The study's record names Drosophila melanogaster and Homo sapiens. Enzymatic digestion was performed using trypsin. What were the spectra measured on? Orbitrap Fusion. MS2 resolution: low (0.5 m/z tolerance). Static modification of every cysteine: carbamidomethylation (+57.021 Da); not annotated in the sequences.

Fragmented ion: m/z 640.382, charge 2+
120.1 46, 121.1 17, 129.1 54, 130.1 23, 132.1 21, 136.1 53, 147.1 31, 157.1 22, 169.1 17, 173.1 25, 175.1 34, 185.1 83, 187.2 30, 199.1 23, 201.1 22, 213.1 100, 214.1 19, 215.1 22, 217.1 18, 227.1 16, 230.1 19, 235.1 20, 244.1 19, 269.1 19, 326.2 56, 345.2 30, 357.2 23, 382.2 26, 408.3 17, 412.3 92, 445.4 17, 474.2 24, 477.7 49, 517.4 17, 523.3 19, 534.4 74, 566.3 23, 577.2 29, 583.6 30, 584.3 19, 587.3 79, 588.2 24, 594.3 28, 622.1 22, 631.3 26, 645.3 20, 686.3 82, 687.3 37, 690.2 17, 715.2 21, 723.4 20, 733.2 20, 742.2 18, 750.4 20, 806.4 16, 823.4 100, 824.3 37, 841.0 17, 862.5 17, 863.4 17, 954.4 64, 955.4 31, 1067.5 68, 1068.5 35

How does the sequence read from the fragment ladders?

A precursor at m/z 640.382 with charge 2+ means a neutral mass of 1278.749 Da.

Start at 19.018 (water plus a proton) and follow the y series from the C-terminus:
y1 175.1: +156.1 = R
y3 345.2: +170.1 = maybe A + V, or G + L/I; order not shown
y4 474.2: +129.0 = E
y5 587.3: +113.1 = L/I
y6 686.3: +99.0 = V
y7 823.4: +137.1 = H
y8 954.4: +131.0 = M
y9 1067.5: +113.1 = L/I
From the last y ion to the intact peptide (MH+): 212.3 = maybe D + P, or L/I + V; order not shown

The b ladder begins at 1.007 (a proton) and is read from the N-terminus:
b2 213.1: +212.1 = maybe D + P, or L/I + V; order not shown
b3 326.2: +113.1 = L/I
b5 594.3: +268.1 = maybe H + M; order not shown

The steps fix (212.1 Da)LMHVLE(170.1 Da)R, where a mass stands for residues that they leave open. L stands for leucine or isoleucine, which have the same mass.

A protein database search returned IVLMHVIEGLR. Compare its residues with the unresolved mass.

212.1 = IV (calculated 212.152)
170.1 = GL (calculated 170.106)
Whole peptide: calculated 1278.748 Da, measured 1278.749.

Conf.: 99%
Annotation: {"823.4": "y7+", "213.1": "b2+", "412.3": "y7++", "185.1": "a2+", "686.3": "y6+", "587.3": "y5+", "534.4": "y9++", "1067.5": "y9+", "954.4": "y8+", "326.2": "b3+", "477.7": "y8++", "687.3": "y6+ isotope", "824.3": "y7+ isotope", "1068.5": "y9+ isotope", "175.1": "y1+", "955.4": "y8+ isotope", "345.2": "y3+", "594.3": "b5+", "631.3": "prec-H2O++", "588.2": "y5+ isotope", "474.2": "y4+", "566.3": "a5+", "157.1": "y1-H2O+", "806.4": "b7+ or y7-NH3+"}